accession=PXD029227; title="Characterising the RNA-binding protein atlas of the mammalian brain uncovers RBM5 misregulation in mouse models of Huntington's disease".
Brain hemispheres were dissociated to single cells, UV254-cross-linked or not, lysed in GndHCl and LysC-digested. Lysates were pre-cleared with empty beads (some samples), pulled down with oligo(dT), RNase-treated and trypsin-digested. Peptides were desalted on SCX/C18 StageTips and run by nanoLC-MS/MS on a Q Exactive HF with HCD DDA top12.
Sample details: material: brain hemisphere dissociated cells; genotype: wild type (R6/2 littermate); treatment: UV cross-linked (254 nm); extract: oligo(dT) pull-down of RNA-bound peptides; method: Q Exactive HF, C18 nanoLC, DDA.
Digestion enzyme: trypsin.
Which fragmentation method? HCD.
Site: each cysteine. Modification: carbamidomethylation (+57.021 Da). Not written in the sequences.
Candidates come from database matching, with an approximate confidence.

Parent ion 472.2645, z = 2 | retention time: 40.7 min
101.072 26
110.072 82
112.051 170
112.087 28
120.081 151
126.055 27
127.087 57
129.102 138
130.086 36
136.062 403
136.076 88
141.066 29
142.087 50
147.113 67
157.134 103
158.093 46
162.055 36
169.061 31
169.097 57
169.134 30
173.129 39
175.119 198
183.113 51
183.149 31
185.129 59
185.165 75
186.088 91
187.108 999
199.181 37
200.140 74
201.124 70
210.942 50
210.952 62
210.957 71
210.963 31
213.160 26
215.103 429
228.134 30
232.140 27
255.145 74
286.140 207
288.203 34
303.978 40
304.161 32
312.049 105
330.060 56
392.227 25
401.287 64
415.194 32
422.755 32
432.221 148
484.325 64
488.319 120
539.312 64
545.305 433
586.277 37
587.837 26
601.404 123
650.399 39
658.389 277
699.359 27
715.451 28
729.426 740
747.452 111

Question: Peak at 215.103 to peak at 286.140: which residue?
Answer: The interval measures 71.037 and matches alanine (A), residue mass 71.037.

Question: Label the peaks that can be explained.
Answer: 175.119 y1 | 304.161 y2 | 432.221 y3 | 545.305 y4 | 658.389 y5 | 729.426 y6 | 215.103 b2 | 286.140 b3 | 158.093 y1-NH3 | 415.194 y3-NH3 | 187.108 a2 | 157.134 int. AL-CO | 185.129 int. AL | 101.072 imm Q | 112.087 imm R-NH3

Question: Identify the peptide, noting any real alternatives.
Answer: DVALLQER 0.90; else DVAILQER 0.10

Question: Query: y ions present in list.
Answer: y1, y2, y3, y4, y5 and y6.